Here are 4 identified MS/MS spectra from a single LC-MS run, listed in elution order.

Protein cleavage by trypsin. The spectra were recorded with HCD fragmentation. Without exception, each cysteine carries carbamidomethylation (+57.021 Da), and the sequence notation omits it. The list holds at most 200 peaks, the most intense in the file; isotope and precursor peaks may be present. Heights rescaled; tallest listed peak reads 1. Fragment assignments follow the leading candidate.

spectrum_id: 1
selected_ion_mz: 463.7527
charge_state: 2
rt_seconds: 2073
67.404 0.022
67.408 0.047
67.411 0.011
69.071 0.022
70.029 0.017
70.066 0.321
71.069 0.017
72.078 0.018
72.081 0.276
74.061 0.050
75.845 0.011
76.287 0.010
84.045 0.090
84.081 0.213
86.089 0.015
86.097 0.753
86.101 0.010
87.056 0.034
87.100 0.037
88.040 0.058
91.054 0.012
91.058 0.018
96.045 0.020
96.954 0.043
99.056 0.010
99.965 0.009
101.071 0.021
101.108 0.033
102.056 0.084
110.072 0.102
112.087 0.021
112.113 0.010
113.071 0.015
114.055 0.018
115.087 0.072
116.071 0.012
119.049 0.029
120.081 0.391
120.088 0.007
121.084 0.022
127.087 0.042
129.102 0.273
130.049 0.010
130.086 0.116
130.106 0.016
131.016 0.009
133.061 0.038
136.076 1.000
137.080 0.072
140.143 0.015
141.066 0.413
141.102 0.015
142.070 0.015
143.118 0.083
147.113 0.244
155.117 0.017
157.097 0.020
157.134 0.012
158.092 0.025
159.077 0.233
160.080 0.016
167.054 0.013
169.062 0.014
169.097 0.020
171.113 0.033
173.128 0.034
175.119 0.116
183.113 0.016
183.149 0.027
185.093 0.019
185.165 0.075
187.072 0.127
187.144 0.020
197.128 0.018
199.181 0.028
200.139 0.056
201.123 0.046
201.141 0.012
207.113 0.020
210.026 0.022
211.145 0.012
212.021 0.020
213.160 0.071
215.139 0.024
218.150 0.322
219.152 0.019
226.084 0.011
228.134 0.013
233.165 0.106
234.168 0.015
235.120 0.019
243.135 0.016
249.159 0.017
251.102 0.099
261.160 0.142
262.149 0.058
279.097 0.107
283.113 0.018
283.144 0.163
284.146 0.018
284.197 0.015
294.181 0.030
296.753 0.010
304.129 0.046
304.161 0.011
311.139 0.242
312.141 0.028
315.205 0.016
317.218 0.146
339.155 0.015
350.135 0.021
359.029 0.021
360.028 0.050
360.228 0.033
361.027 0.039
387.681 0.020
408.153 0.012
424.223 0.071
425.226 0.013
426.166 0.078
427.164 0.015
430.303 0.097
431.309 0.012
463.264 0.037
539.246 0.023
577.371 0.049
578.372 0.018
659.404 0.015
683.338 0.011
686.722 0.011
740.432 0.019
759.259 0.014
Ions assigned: 147.11 is y1 +K, 218.15 is y2 +A, 317.22 is y3 +V, 430.30 is y4 +L, 577.37 is y5 +F, 740.43 is y6 +Y, 187.07 is b2 +AD, 350.14 is b3 +Y, 129.10 is y1-18, 130.09 is y1-17, 200.14 is y2-18, 201.12 is y2-17, 169.06 is b2-18, 159.08 is a2, 143.12 is internal-VA-28, 171.11 is internal-VA, 185.17 is internal-LV-28, 213.16 is internal-LV, 233.17 is internal-FL-28, 251.10 is internal-DY-28, 261.16 is internal-FL, 279.10 is internal-DY, 283.14 is internal-YF-28, 284.20 is internal-LVA, 311.14 is internal-YF, 360.23 is internal-FLV, 424.22 is internal-YFL, 426.17 is internal-DYF, 72.08 is immonium V, 84.08 is immonium K-17, 86.10 is immonium L/I, 88.04 is immonium D, 101.11 is immonium K, 120.08 is immonium F, 136.08 is immonium Y, 87.10 is immonium L/I isotope, 121.08 is immonium F isotope, 130.11 is y1-18 isotope, 137.08 is immonium Y isotope, 160.08 is a2 isotope, 201.14 is y2-18 isotope, 219.15 is y2 isotope, 234.17 is internal-FL-28 isotope, 284.15 is internal-YF-28 isotope, 312.14 is internal-YF isotope, 425.23 is internal-YFL isotope, 431.31 is y4 isotope, 578.37 is y5 isotope
Possible peptides:
#1 ADYFLVAK, firm

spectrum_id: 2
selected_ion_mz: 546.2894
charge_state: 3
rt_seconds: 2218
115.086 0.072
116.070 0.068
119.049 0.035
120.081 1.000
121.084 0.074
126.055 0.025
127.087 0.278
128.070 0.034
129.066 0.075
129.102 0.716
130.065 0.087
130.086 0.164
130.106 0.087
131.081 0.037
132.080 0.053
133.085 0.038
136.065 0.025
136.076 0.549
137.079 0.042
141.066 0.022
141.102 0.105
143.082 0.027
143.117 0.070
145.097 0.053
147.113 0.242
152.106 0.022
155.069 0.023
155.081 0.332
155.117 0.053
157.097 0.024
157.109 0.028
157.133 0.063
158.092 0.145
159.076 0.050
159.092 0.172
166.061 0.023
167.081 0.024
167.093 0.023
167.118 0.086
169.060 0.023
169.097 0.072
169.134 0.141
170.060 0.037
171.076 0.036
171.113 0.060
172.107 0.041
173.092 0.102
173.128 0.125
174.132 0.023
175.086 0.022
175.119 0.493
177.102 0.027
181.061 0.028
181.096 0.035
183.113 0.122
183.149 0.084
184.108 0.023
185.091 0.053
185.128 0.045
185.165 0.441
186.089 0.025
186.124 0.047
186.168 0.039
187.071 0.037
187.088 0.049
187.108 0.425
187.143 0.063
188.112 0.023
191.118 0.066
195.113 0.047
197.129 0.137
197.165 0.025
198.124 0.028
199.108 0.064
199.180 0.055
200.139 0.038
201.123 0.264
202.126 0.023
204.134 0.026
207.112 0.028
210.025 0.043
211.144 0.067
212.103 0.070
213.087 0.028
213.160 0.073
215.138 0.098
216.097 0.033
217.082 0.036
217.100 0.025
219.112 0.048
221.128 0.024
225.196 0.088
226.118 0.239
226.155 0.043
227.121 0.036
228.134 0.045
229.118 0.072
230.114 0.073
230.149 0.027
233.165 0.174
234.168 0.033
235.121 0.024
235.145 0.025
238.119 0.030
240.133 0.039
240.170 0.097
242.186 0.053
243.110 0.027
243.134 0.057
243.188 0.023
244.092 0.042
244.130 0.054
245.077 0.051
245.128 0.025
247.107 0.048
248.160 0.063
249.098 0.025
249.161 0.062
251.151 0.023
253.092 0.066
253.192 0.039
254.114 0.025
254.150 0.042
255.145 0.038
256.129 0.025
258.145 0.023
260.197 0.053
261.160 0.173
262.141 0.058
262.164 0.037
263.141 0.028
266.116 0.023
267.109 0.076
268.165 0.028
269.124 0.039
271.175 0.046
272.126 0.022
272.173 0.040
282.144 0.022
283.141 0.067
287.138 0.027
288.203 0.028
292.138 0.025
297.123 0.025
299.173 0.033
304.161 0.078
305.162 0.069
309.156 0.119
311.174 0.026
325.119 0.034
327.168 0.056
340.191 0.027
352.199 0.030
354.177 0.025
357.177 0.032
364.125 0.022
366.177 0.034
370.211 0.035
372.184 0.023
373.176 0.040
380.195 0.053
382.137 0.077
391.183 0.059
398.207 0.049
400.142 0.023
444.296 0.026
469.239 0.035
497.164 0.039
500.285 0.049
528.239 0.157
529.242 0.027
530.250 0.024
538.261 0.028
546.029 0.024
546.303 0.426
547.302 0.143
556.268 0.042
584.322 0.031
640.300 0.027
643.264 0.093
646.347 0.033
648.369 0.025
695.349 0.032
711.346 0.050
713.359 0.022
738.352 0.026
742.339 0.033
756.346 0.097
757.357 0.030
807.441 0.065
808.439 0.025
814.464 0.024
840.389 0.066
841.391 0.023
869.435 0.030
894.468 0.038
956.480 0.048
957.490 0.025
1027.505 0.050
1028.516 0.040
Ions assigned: 147.11 is y1 +K, 262.14 is y2 +D, 391.18 is y3 +E, 528.24 is y4 +H, 643.26 is y5 +D, 756.35 is y6 +L, 869.44 is y7 +L, 956.48 is y8 +S, 1027.51 is y9 +A, 213.16 is b2 +LV, 129.10 is y1-18, 130.09 is y1-17, 244.13 is y2-18, 373.18 is y3-18, 187.09 is y3-18^2+, 738.35 is y6-18, 185.17 is a2, 130.11 is y1-18 isotope, 186.17 is a2 isotope, 529.24 is y4 isotope, 957.49 is y8 isotope, 1028.52 is y9 isotope
Possible peptides:
#1 LVPGATAASLLDHEDK, good

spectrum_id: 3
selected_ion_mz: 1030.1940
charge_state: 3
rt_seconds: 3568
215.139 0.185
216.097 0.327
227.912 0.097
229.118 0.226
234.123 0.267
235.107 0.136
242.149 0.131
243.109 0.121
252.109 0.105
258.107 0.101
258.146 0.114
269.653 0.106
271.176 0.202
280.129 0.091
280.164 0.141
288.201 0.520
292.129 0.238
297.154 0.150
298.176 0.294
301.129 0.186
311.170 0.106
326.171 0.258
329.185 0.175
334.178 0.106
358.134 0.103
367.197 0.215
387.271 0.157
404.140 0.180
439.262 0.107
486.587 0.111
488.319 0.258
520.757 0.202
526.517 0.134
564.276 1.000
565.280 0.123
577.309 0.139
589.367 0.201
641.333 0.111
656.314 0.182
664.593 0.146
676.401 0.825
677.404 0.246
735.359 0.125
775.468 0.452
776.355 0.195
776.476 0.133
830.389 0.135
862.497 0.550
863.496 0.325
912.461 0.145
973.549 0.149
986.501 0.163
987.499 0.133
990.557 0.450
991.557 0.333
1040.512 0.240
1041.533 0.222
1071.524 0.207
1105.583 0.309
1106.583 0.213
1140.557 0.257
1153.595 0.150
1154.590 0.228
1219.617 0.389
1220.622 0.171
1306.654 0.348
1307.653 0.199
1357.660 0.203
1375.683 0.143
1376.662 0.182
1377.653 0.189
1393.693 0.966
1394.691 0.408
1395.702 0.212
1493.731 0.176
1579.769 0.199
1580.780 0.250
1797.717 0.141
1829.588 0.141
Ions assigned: 288.20 is y2 +LR, 387.27 is y3 +V, 488.32 is y4 +T, 589.37 is y5 +T, 676.40 is y6 +S, 775.47 is y7 +V, 862.50 is y8 +S, 990.56 is y9 +Q, 1105.58 is y10 +D, 1219.62 is y11 +N, 1306.65 is y12 +S, 1393.69 is y13 +S, 1579.77 is y15 +SV, 229.12 is b2 +DI, 326.17 is b3 +P, 439.26 is b4 +L, 1140.56 is b10, 271.18 is y2-17, 1375.68 is y13-18, 1376.66 is y13-17, 298.18 is a3, 216.10 is internal-QS, 242.15 is internal-LQ, 243.11 is internal-NGA, 252.11 is internal-HN, 301.13 is internal-YH, 358.13 is internal-NDQ, 404.14 is internal-SSND, 677.40 is y6 isotope, 776.48 is y7 isotope, 863.50 is y8 isotope, 991.56 is y9 isotope, 1106.58 is y10 isotope, 1220.62 is y11 isotope, 1307.65 is y12 isotope, 1394.69 is y13 isotope, 1395.70 is y13 2nd isotope, 1580.78 is y15 isotope
Possible peptides:
#1 DIPLSSIYHNGALQSVSSNDQSVSTTVLR, firm

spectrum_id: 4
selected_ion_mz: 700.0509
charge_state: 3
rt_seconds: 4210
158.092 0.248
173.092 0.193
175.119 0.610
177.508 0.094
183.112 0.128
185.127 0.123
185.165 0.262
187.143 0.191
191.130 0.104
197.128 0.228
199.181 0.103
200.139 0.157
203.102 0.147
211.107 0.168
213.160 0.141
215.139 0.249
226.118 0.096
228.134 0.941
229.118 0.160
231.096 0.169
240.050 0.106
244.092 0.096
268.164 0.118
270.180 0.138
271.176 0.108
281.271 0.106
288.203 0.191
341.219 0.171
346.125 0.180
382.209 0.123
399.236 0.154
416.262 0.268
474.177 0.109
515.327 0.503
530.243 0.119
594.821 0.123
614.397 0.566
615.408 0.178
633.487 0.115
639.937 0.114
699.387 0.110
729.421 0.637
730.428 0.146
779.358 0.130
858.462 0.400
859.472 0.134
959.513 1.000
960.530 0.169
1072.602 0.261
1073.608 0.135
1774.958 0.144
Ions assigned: 175.12 is y1 +R, 288.20 is y2 +L, 416.26 is y3 +Q, 515.33 is y4 +V, 614.40 is y5 +V, 729.42 is y6 +D, 858.46 is y7 +E, 959.51 is y8 +T, 1072.60 is y9 +I, 228.13 is b2 +IN, 341.22 is b3 +I, 158.09 is y1-17, 271.18 is y2-17, 399.24 is y3-17, 211.11 is b2-17, 200.14 is a2, 173.09 is internal-TA, 185.17 is internal-VI-28, 187.14 is internal-IT-28, 197.13 is internal-IT-18, 203.10 is internal-TE-28, 213.16 is internal-VI, 215.14 is internal-IT, 229.12 is internal-DL, 231.10 is internal-TE, 270.18 is internal-LGV, 346.13 is internal-TED, 730.43 is y6 isotope, 859.47 is y7 isotope, 1073.61 is y9 isotope
Possible peptides:
#1 INITAEDLGVITEDVVQLR, firm